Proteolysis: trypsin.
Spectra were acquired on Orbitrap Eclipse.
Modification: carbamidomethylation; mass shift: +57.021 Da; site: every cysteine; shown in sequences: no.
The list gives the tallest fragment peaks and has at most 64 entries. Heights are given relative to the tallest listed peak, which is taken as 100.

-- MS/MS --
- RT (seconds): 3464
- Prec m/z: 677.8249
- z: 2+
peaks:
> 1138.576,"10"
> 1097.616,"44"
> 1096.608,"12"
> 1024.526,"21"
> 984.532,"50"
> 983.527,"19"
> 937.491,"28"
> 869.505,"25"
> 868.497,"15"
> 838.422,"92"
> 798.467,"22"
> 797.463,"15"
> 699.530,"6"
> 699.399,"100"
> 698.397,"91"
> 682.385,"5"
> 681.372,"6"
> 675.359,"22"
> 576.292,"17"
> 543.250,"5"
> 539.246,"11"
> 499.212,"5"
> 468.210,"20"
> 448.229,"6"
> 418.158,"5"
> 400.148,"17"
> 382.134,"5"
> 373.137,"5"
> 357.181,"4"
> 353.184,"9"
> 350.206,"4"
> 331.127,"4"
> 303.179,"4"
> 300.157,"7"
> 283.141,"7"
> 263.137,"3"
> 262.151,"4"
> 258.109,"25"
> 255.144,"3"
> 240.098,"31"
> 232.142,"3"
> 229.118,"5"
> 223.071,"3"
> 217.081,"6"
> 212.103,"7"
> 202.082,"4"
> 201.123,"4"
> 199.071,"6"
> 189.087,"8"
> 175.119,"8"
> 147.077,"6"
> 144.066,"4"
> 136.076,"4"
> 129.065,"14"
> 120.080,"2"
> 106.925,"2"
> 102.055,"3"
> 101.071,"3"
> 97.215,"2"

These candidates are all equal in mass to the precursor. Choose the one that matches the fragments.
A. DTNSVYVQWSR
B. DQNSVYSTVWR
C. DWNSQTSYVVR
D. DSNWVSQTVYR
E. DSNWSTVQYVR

A
Tally of matched b and y ions: 12 for A, 1 for B, 1 for C, 1 for D and 1 for E.

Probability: 99%
Fragment matches:
| m/z | ion |
|---|---|
| 838.422 | y6 |
| 937.491 | y7 |
| 675.359 | y5 |
| 1024.526 | y8 |
| 400.148 | b4-H2O |
| 576.292 | y4 |
| 1138.576 | y9 |
| 175.119 | y1 |
| 189.087 | a2 |
| 217.081 | b2 |
| 448.229 | y3 |
| 199.071 | b2-H2O |
| 499.212 | b5-H2O |
| 418.158 | b4 |
| 331.127 | b3 |
| 262.151 | y2 |
| 136.076 | Imm-Y |
| 101.071 | Imm-Q |
Probable co-eluting peptide: EQIDAVPNALAGR (2+), giving y2 232.142, b2 258.109, y3 303.179, y7 698.397, y8 797.463, y9 868.497, y10 983.527, y11 1096.608